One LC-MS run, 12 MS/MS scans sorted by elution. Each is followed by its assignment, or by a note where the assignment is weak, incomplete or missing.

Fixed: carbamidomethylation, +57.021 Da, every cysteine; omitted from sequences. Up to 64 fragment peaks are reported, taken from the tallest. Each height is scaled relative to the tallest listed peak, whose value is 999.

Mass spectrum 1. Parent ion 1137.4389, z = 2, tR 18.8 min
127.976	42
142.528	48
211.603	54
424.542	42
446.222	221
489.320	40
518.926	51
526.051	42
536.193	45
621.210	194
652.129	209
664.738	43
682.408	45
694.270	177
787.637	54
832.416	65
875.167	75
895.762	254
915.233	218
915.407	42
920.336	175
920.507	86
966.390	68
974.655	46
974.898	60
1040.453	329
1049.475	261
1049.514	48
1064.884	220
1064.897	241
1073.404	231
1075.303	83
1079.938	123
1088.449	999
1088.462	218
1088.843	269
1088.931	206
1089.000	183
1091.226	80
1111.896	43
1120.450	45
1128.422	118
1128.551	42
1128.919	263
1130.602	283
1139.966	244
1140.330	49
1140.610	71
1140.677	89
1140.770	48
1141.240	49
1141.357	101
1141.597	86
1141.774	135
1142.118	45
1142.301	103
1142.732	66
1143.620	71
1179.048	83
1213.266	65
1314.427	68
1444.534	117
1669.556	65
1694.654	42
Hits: {"[Gln->pyro-Glu]-QRGS[Phospho]ETGS[Phospho]ETHESDLAPSDK": 0.15, "[Gln->pyro-Glu]-QRGS[Phospho]ET[Phospho]GSETHESDLAPSDK": 0.15, "[Gln->pyro-Glu]-QRGS[Phospho]ETGSET[Phospho]HESDLAPSDK": 0.10, "[Gln->pyro-Glu]-QRGS[Phospho]ETGSETHES[Phospho]DLAPSDK": 0.05, "other": 0.55}
Assigned peaks, taking the likeliest candidate: 446.222 y4 | 832.416 y8 | 621.210 b5 | 1075.303 b9 | 1073.404 y19-NH3²⁺ | 1088.449 p-H3PO4²⁺ | 1128.422 p-H2O²⁺ | 1128.919 p-NH3²⁺

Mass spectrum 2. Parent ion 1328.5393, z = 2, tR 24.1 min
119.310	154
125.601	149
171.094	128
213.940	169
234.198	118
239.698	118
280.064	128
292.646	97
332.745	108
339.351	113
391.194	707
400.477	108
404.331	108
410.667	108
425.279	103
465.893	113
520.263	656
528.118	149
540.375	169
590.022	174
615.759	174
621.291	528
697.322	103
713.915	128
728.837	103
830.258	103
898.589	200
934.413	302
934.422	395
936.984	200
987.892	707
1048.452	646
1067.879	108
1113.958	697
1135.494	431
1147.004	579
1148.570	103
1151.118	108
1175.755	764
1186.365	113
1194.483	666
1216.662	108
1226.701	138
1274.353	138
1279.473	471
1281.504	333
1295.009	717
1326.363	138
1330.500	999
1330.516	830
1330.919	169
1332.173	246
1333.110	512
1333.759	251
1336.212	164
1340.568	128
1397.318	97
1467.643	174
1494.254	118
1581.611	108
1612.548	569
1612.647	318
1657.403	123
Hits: {"GPNY[Phospho]TSGYGTNSELSNPSETESER": 0.40, "GPNYTSGY[Phospho]GTNSELSNPSETESER": 0.25, "GPNYTSGYGTNS[Phospho]ELSNPSETESER": 0.10, "other": 0.25}
Assigned peaks, taking the likeliest candidate: 391.194 y3 | 621.291 y5 | 934.413 y8 | 1048.452 y9 | 1135.494 y10 | 1194.483 y21²⁺ | 1279.473 b12

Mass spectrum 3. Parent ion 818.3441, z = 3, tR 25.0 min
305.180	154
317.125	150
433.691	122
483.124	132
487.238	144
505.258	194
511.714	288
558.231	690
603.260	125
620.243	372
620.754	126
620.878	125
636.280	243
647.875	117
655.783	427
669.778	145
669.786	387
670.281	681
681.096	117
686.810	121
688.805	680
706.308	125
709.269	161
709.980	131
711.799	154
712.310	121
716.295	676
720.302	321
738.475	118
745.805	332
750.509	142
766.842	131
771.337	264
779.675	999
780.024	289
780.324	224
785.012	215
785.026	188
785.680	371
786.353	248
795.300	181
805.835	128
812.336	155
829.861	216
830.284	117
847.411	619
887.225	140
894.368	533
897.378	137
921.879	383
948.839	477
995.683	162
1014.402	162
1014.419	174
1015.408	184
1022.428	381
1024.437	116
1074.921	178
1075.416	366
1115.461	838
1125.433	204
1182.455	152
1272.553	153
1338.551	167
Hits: {"RQDS[Phospho]DLVQCGVTS[Phospho]PSSAEATGK": 0.90, "RQDS[Phospho]DLVQCGVTSPS[Phospho]SAEATGK": 0.05}
Formula: C91H155N29O44P2S | Source protein: Chromobox protein homolog 8 (CBX8, Q9HC52) | Residues: 253-274 | Order taken from the database: R1-L6, P14-A17, E18-A19, G21-K22
Assigned peaks, taking the likeliest candidate: 305.180 y3 | 505.258 y5 | 847.411 y9 | 1014.419 y10 | 1115.461 y11 | 558.231 y11²⁺ | 636.280 y13²⁺ | 716.295 y14²⁺ | 780.324 y15²⁺ | 829.861 y16²⁺ | 795.300 b6 | 894.368 b7 | 1022.428 b8 | 511.714 b8²⁺ | 1182.455 b9 | 620.243 b10²⁺ | 1338.551 b11 | 669.778 b11²⁺ | 720.302 b12²⁺ | 1074.921 b19²⁺ | 1125.433 b20²⁺ | 711.799 b12-NH3²⁺ | 785.680 p-H3PO4³⁺ | 812.336 p-H2O³⁺ | 317.125 int. CGV | 1075.416 b19²⁺ iso1

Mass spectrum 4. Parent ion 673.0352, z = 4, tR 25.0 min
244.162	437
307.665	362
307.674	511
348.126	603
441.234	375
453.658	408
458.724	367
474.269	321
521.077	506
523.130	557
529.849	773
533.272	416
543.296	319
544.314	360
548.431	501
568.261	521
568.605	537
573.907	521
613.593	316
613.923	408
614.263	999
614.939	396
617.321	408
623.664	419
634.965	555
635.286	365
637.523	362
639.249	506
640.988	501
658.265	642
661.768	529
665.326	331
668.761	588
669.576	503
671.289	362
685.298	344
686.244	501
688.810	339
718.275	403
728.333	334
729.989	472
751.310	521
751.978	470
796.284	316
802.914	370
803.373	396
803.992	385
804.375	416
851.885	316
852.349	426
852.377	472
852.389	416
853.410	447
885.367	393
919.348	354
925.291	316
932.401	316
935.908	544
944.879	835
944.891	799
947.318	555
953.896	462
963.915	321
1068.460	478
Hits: {"TRSWDSSS[Phospho]PVDRPEPEAAS[Phospho]PTTR": 0.45, "TRSWDS[Phospho]SSPVDRPEPEAAS[Phospho]PTTR": 0.15, "TRSWDSS[Phospho]SPVDRPEPEAAS[Phospho]PTTR": 0.10, "TRS[Phospho]WDSSSPVDRPEPEAAS[Phospho]PTTR": 0.05, "other": 0.25}
Assigned peaks, taking the likeliest candidate: 474.269 y4 | 803.373 y14²⁺ | 851.885 y15²⁺ | 568.261 y15³⁺ | 953.896 b16²⁺ | 543.296 y5-H3PO4 | 307.665 y6-H3PO4²⁺ | 802.914 y15-H3PO4²⁺ | 944.891 b16-H2O²⁺ | 852.389 y15²⁺ iso1

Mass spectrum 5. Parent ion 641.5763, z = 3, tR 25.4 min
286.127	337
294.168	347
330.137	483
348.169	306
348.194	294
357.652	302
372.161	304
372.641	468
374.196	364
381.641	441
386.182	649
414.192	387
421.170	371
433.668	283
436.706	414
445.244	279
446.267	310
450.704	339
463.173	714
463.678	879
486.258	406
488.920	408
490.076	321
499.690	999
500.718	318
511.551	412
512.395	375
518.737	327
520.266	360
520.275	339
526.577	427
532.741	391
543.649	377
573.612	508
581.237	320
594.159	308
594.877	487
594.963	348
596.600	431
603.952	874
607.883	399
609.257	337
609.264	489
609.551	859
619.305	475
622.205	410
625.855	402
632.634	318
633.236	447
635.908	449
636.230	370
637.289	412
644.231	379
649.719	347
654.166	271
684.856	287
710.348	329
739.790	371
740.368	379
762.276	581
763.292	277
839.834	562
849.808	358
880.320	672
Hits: {"FAQHGT[Phospho]FEYEY[Phospho]SQR": 0.85, "FAQHGTFEY[Phospho]EY[Phospho]SQR": 0.05}
Formula: C80H109N21O31P2 | Source protein: Splicing factor, proline- and glutamine-rich (SFPQ, P23246) | Residues: 480-493 | Order taken from the database: F1-E8, Y11-R14
Assigned peaks, taking the likeliest candidate: 633.236 y4 | 762.276 y5 | 381.641 y5²⁺ | 463.173 y6²⁺ | 499.690 b8²⁺ | 372.641 y5-H2O²⁺ | 739.790 y11-H3PO4²⁺ | 386.182 b7-H3PO4²⁺ | 450.704 b8-H3PO4²⁺

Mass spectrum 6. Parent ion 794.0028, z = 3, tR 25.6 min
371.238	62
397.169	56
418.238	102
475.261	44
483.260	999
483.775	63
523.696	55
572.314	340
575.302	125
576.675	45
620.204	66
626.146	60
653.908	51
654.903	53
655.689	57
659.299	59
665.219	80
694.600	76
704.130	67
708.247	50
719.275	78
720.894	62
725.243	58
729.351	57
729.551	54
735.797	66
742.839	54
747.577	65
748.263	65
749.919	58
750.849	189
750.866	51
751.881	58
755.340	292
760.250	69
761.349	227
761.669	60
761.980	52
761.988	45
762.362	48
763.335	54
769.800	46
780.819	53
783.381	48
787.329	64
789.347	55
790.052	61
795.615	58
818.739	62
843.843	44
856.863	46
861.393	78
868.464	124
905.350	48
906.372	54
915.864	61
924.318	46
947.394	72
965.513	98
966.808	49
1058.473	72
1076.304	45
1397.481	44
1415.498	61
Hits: {"EHY[Phospho]PVSSPSS[Phospho]PSPPAQPGGVSR": 0.25, "EHYPVSS[Phospho]PSS[Phospho]PSPPAQPGGVSR": 0.20, "EHY[Phospho]PVSSPS[Phospho]SPSPPAQPGGVSR": 0.10, "EHYPVS[Phospho]SPSS[Phospho]PSPPAQPGGVSR": 0.10, "other": 0.35}
Assigned peaks, taking the likeliest candidate: 418.238 y4 | 475.261 y5 | 572.314 y6 | 868.464 y9 | 965.513 y10 | 483.260 y10²⁺ | 575.302 y12²⁺ | 750.849 y15²⁺ | 1415.498 b12 | 708.247 b12²⁺ | 523.696 b9-H2O²⁺ | 1397.481 b12-H2O | 761.349 p-H3PO4³⁺

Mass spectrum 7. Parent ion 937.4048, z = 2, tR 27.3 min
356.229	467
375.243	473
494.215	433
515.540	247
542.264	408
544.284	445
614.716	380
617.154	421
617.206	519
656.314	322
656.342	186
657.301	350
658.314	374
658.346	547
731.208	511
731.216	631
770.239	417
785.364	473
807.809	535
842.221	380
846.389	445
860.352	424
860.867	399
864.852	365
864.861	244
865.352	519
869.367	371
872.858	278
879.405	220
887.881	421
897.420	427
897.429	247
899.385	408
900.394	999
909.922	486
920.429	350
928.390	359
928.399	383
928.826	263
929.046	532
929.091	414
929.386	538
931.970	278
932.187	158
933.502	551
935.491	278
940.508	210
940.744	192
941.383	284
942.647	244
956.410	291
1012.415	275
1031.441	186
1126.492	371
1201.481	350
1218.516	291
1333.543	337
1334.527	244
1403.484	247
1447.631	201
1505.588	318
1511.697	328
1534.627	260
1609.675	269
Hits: {"HQYINEDEY[Phospho]EVNLK": 0.90}
Formula: C79H117N20O31P | Source protein: Ubiquitin carboxyl-terminal hydrolase 7 (USP7, Q93009) | Residues: 1048-1061 | Order taken from the database: H1-I4, E8-N12, L13-K14
Assigned peaks: 1218.516 y9 | 542.264 b4 | 656.314 b5 | 785.364 b6 | 900.394 b7 | 807.809 b12²⁺ | 356.229 y3-H2O | 956.410 y7-H2O | 1201.481 y9-NH3 | 860.352 y13-NH3²⁺ | 1012.415 b8-NH3 | 928.399 p-H2O²⁺

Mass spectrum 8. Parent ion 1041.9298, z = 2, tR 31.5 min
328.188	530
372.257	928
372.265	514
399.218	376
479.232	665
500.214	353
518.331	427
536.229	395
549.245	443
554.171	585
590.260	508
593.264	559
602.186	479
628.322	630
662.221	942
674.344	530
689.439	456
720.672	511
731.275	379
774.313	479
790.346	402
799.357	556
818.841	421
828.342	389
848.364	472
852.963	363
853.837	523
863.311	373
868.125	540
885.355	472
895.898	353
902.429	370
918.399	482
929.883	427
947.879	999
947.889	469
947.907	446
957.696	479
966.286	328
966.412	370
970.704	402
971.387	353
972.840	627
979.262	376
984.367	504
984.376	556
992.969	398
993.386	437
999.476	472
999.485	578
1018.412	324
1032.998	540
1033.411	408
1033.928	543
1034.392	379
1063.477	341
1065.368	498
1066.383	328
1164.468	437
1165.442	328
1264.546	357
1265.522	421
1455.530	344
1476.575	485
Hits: {"STPYSAYDPETY[Phospho]TGHWK": 0.85, "other": 0.15}
Formula: C92H124N21O33P | Source protein: tRNA (uracil-5-)-methyltransferase homolog A (TRMT2A, Q8IZ69) | Residues: 298-314 | Order taken from the database: S1-T2, P3-S5, Y7-D8, P9-Y12, T13-K17
Assigned peaks: 628.322 y5 | 1476.575 y11 | 774.313 y12²⁺ | 947.889 y15²⁺ | 536.229 b5 | 885.355 b8 | 1455.530 b12 | 1033.411 p-NH3²⁺

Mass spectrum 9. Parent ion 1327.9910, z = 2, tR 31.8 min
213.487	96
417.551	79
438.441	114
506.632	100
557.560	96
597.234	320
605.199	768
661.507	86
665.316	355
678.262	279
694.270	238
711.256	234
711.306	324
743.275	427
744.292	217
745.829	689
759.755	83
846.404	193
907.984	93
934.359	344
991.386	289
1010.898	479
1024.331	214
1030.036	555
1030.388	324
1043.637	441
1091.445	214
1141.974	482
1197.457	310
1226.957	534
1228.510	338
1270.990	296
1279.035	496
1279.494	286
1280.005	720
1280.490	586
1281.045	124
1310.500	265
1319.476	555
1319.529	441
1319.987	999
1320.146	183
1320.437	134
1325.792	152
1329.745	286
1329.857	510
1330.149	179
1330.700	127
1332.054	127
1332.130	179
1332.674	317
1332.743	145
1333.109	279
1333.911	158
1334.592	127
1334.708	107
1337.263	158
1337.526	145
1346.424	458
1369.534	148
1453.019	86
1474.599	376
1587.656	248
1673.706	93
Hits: {"GFGDGYNGY[Phospho]GGGPGGGNFGGSPGY[Phospho]GGGR": 0.25, "GFGDGY[Phospho]NGYGGGPGGGNFGGSPGY[Phospho]GGGR": 0.15, "GFGDGYNGY[Phospho]GGGPGGGNFGGS[Phospho]PGYGGGR": 0.10, "GFGDGY[Phospho]NGYGGGPGGGNFGGS[Phospho]PGYGGGR": 0.05, "other": 0.45}
Assigned peaks, taking the likeliest candidate: 1091.445 y11 | 1319.529 y14 | 1587.656 y18 | 1197.457 y25²⁺ | 597.234 b6 | 1279.035 p-H3PO4²⁺ | 1319.476 p-NH3²⁺ | 1319.987 p-NH3²⁺ iso1

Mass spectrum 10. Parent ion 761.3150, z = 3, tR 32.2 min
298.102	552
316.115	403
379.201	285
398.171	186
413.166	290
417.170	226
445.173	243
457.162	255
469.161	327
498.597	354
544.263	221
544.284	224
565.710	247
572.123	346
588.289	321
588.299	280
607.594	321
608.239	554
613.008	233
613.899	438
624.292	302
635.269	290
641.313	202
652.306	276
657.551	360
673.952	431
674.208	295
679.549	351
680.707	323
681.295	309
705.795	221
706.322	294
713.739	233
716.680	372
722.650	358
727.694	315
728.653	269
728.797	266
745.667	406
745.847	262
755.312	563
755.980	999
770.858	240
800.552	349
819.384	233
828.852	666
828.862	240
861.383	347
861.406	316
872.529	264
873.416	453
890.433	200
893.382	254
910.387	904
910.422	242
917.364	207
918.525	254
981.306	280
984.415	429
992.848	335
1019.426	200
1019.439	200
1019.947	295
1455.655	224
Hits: {"EDAFYSWES[Phospho]SKDPAEQQGK": 0.35, "EDAFYSWESS[Phospho]KDPAEQQGK": 0.20, "EDAFYS[Phospho]WESSKDPAEQQGK": 0.20, "EDAFY[Phospho]SWESSKDPAEQQGK": 0.10}
Source protein: Eukaryotic translation initiation factor 4 gamma 1 (EIF4G1, Q04637) | Residues: 1557-1575
Assigned peaks, taking the likeliest candidate: 379.201 y7²⁺ | 828.852 y14²⁺ | 910.387 y15²⁺ | 1019.439 y17²⁺ | 316.115 b3 | 861.383 y15-H3PO4²⁺ | 298.102 b3-H2O | 445.173 b4-H2O | 608.239 b5-H2O | 1019.426 b18-H3PO4²⁺ | 728.653 p-H3PO4³⁺ | 755.312 p-H2O³⁺ | 398.171 int. FYS | 413.166 int. DPAE | 1019.947 y17²⁺ iso1

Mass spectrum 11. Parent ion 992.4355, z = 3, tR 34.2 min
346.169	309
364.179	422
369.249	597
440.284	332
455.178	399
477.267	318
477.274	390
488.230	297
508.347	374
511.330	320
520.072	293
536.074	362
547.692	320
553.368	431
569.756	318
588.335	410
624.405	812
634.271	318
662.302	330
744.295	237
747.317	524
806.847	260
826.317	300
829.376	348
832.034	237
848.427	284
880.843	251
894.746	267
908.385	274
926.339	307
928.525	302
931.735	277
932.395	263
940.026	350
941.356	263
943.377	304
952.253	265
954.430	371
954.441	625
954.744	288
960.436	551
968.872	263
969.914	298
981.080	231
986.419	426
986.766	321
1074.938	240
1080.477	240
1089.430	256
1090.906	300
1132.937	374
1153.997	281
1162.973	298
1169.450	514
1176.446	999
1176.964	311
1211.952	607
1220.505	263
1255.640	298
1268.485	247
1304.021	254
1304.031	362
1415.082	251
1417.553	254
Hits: {"LAALALASSENSSST[Phospho]PEECEEMSEKPK": 0.45, "LAALALASSENSSS[Phospho]TPEECEEMSEKPK": 0.30, "LAALALASSENSS[Phospho]STPEECEEMSEKPK": 0.05, "other": 0.20}
Assigned peaks, taking the likeliest candidate: 588.335 y5 | 848.427 y7 | 880.843 y14²⁺ | 1089.430 y18²⁺ | 1132.937 y19²⁺ | 1176.446 y20²⁺ | 1211.952 y21²⁺ | 1268.485 y22²⁺ | 1304.031 y23²⁺ | 954.744 y26³⁺ | 369.249 b4 | 440.284 b5 | 553.368 b6 | 624.405 b7 | 1415.082 b26²⁺ | 960.436 y8-NH3 | 1162.973 y21-H3PO4²⁺ | 986.419 p-H2O³⁺ | 986.766 p-NH3³⁺

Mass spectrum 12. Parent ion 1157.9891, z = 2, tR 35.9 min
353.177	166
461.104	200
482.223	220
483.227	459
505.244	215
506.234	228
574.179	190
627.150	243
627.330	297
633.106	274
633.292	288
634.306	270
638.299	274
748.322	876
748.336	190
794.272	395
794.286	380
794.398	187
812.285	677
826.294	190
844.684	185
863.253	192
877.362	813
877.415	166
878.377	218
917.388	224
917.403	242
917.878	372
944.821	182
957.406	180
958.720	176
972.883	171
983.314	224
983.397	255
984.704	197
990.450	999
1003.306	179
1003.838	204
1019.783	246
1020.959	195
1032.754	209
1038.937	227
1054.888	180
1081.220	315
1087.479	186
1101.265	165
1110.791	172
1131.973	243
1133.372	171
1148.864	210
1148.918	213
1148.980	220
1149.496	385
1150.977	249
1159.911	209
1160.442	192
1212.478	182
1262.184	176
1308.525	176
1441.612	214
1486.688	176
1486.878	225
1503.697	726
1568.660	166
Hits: {"[Gln->pyro-Glu]-QQIESY[Phospho]PTDSILEDQSDQR": 0.90}
Formula: C93H144N25O42P | Source protein: SWI/SNF-related matrix-associated actin-dependent regulator of chromatin subfamily B member 1 (SMARCB1, Q12824) | Residues: 243-261 | Order taken from the database: Q1-I3, S5-Y6, P7-I11, S16-R19
Assigned peaks: 505.244 y4 | 633.292 y5 | 748.322 y6 | 877.362 y7 | 990.450 y8 | 1503.697 y13 | 917.388 y15²⁺ | 353.177 b3 | 482.223 b4 | 812.285 b6 | 1486.688 y13-NH3 | 972.883 y16-H2O²⁺ | 794.272 b6-H2O | 1308.525 b11-NH3 | 1148.980 p-H2O²⁺ | 1149.496 p-NH3²⁺ | 627.330 int. PTDSIL

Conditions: Derived from Homo sapiens. The sample: strain: HEK293T; material: cell lysate; extract: TiO2 phosphopeptide enrichment. The digesting enzyme was trypsin.